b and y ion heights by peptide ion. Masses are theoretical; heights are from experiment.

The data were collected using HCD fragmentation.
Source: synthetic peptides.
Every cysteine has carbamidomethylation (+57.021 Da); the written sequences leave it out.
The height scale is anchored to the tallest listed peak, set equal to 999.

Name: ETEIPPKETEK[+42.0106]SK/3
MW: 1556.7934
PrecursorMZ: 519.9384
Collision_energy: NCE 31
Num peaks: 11
147.113 20 y1
231.098 20 b2
360.140 10 b3
404.250 20 y3
446.243 20 y7 2+
494.769 140 y8 2+
543.295 999 y9 2+
599.838 30 y10 2+
763.383 40 y6
891.478 20 y7
988.531 70 y8

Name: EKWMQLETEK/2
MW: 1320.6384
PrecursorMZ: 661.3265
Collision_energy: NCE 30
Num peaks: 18
147.113 130 y1
258.145 150 b2
276.155 60 y2
377.203 220 y3
444.224 240 b3
506.246 150 y4
532.758 30 y8 2+
575.265 60 b4
596.805 230 y9 2+
619.330 260 y5
703.323 20 b5
747.388 300 y6
816.407 20 b6
878.429 589 y7
945.450 20 b7
1046.498 50 b8
1064.508 999 y8
1175.540 20 b9

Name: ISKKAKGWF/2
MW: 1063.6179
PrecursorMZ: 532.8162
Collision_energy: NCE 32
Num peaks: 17
166.086 220 y1
201.123 130 b2
329.218 20 b3
352.166 70 y2
432.758 400 y7 2+
450.277 380 b8 2+
457.313 40 b4
476.274 999 y8 2+
528.350 90 b5
537.282 140 y4
608.319 310 y5
656.445 80 b6
713.467 50 b7
736.414 599 y6
864.509 310 y7
899.546 80 b8
951.541 410 y8

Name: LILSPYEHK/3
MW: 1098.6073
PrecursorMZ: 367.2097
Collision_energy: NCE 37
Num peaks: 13
147.113 210 y1
227.175 370 b2
284.172 999 y2
288.642 10 y4 2+
337.169 260 y5 2+
340.259 20 b3
380.685 40 y6 2+
413.214 240 y3
427.292 20 b4
576.278 470 y4
673.330 340 y5
760.362 160 y6
873.446 20 y7

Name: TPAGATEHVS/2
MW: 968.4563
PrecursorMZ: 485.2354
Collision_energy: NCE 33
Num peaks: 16
199.108 749 b2
205.118 170 y2
270.145 270 b3
342.177 440 y3
383.180 799 b8 2+
398.203 120 b5
432.714 100 b9 2+
434.712 999 y9 2+
471.220 110 y4
572.267 140 y5
628.294 430 b7
643.305 150 y6
700.326 799 y7
765.353 310 b8
771.363 939 y8
868.416 170 y9

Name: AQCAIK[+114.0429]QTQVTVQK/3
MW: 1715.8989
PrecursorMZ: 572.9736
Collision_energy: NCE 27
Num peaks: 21
147.113 210 y1
200.103 559 b2
275.171 180 y2
360.134 150 b3
374.240 70 y3
393.700 30 b6 2+
402.235 40 y7 2+
431.171 70 b4
475.287 310 y4
508.253 50 b8 2+
574.356 320 y5
587.333 360 y9 2+
643.875 270 y10 2+
679.394 200 y11 2+
702.414 360 y6
759.409 999 y12 2+
786.393 80 b6
803.462 350 y7
823.438 60 y13 2+
931.521 200 y8
1173.659 150 y9

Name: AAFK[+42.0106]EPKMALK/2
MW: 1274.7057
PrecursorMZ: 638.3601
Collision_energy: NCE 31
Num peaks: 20
143.081 130 b2
147.113 380 y1
260.197 120 y2
290.150 110 b3
331.234 100 y3
460.255 130 b4
462.274 170 y4
493.789 310 y8 2+
567.323 969 y9 2+
589.298 130 b5
590.369 30 y5
602.842 300 y10 2+
687.422 999 y6
814.446 30 b7
816.465 589 y7
945.486 80 b8
986.570 440 y8
1016.523 150 b9
1129.607 100 b10
1133.639 220 y9

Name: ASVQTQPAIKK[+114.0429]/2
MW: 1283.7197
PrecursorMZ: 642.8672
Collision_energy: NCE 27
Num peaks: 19
159.076 30 b2
258.145 30 b3
261.156 90 y1
386.203 100 b4
389.251 250 y2
487.251 80 b5
502.335 60 y3
514.298 70 y8 2+
563.833 50 y9 2+
573.372 30 y4
607.349 20 y10 2+
615.310 100 b6
670.425 999 y5
783.400 20 b8
798.483 90 y6
896.484 40 b9
899.531 370 y7
1027.589 110 y8
1126.658 20 y9

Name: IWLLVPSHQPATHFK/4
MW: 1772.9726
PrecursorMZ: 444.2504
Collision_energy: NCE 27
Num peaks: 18
147.113 70 y1
294.181 90 y2
300.171 450 b2
350.692 40 y6 2+
383.865 100 y10 3+
413.255 380 b3
431.240 50 y3
483.251 200 y8 2+
526.339 80 b4
526.767 80 y9 2+
575.294 999 y10 2+
603.325 20 y5
624.828 360 y11 2+
681.370 120 y12 2+
700.378 410 y6
737.912 30 y13 2+
828.436 60 y7
1149.580 50 y10

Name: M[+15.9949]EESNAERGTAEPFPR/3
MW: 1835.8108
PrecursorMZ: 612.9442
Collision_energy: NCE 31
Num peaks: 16
175.119 40 y1
258.650 90 y4 2+
272.172 70 y2
277.085 160 b2
406.128 100 b3
419.240 30 y3
515.775 70 y9 2+
516.293 549 y4
580.296 90 y10 2+
615.815 190 y11 2+
645.336 70 y5
672.836 230 y12 2+
716.352 839 y13 2+
780.874 999 y14 2+
845.395 370 y15 2+
874.442 50 y8

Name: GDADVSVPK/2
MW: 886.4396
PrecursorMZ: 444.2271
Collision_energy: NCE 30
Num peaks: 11
147.113 70 y1
173.056 260 b2
244.093 70 b3
244.166 999 y2
343.234 70 y3
359.120 60 b4
430.266 190 y4
458.188 20 b5
529.334 240 y5
644.361 270 y6
715.398 210 y7